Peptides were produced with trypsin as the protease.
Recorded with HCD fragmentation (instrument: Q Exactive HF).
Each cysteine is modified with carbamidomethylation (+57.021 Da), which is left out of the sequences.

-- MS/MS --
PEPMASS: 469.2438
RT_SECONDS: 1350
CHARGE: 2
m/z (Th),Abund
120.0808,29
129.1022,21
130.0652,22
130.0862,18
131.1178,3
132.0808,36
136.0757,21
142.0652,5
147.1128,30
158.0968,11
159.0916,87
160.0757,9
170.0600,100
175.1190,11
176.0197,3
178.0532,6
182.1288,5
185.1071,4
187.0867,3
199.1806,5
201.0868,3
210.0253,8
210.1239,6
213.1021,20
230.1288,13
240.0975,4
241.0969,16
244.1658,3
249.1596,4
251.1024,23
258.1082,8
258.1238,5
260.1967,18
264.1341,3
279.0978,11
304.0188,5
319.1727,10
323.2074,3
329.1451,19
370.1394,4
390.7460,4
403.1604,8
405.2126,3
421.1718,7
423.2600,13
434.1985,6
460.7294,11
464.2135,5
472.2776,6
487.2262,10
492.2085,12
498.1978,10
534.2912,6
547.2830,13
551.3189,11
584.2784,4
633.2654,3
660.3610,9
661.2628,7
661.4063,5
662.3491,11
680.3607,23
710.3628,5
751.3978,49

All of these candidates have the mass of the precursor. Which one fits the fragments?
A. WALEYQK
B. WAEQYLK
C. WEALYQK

Candidate B.

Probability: 0.99
Matched peaks: [(147.1128, "y1"), (260.1967, "y2"), (423.2600, "y3"), (551.3189, "y4"), (680.3607, "y5"), (751.3978, "y6"), (258.1238, "b2"), (129.1022, "y1-H2O"), (130.0862, "y1-NH3"), (534.2912, "y4-NH3"), (662.3491, "y5-H2O"), (498.1978, "b4-NH3"), (661.2628, "b5-NH3"), (230.1288, "a2"), (460.7294, "prec-NH3++"), (329.1451, "int. AEQ"), (403.1604, "int. EQY-H2O"), (405.2126, "int. QYL"), (421.1718, "int. EQY"), (492.2085, "int. AEQY"), (136.0757, "Imm-Y"), (159.0916, "Imm-W")]